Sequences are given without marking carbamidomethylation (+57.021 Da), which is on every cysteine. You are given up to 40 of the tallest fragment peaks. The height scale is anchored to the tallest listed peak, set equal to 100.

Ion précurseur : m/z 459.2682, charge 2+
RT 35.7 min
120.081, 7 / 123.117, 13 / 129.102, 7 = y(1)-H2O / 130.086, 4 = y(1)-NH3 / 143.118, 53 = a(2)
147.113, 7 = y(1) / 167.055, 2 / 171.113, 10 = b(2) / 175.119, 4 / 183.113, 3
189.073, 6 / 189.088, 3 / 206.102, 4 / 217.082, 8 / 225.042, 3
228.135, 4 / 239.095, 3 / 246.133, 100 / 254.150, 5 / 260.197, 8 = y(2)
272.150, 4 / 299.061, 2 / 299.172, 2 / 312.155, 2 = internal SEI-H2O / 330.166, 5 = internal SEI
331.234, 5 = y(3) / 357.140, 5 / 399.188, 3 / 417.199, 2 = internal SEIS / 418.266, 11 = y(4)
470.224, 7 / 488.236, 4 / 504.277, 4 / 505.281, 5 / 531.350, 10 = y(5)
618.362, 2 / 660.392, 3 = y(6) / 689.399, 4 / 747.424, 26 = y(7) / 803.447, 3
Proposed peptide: AVSEISALK
Estimated confidence: 99%
PTMs: none; Molecular formula: C40H72N10O14; Calculated monoisotopic mass: 916.5229 Da; Mass error: -1.2 ppm; Cleavages seen: 7 of 8; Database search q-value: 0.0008; Order not fixed by the main ion series: A1-V2

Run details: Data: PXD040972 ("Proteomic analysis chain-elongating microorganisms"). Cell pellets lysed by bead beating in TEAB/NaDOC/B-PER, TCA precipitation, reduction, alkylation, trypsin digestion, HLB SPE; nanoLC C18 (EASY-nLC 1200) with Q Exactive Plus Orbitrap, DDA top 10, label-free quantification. Recorded for this sample: organism: Clostridium kluyveri-dominated enrichment culture; material: cell pellet; medium: mineral medium. The proteins underwent trypsin digestion. Fragment ions were generated by HCD.